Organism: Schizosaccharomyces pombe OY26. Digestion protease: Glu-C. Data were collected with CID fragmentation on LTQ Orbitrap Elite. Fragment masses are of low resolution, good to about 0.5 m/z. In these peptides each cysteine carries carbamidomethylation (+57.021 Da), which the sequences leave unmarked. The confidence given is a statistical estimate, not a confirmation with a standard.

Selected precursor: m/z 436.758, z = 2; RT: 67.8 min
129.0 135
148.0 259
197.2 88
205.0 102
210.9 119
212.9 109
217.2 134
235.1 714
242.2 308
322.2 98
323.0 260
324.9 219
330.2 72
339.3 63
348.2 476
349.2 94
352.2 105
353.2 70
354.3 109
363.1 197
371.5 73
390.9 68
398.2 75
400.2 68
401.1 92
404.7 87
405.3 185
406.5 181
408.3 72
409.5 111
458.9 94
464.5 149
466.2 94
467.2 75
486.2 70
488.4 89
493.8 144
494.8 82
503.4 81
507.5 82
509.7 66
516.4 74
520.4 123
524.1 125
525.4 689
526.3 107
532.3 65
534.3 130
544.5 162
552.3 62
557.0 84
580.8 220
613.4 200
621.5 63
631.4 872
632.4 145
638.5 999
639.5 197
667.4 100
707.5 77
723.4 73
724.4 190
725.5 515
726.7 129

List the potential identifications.
KLPSVLSE, probability 0.99

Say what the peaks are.
148.0	y1
235.1	y2
242.2	b2
322.2	b3-NH3
330.2	y3-H2O
339.3	b3
348.2	y3
398.2	a4
408.3	b4-H2O
516.4	y5-H2O
525.4	b5
526.3	b5 13C
534.3	y5
613.4	y6-H2O
621.5	b6-NH3
631.4	y6
632.4	y6 13C
638.5	b6
639.5	b6 13C
707.5	b7-H2O
725.5	b7
726.7	b7 13C

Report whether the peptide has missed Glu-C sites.
Count: 0.

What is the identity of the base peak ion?
The peak at m/z 638.5 comes from b6, that is, the first 6 residues (KLPSVL), charge 1+.

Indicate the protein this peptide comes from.
Carbamoyl phosphate synthase arginine-specific large chain, mitochondrial (arg4, O94313), residues 1133 to 1140.

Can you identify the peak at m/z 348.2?
m/z 348.2 is due to y3, that is, the last 3 residues (LSE), charge 1+.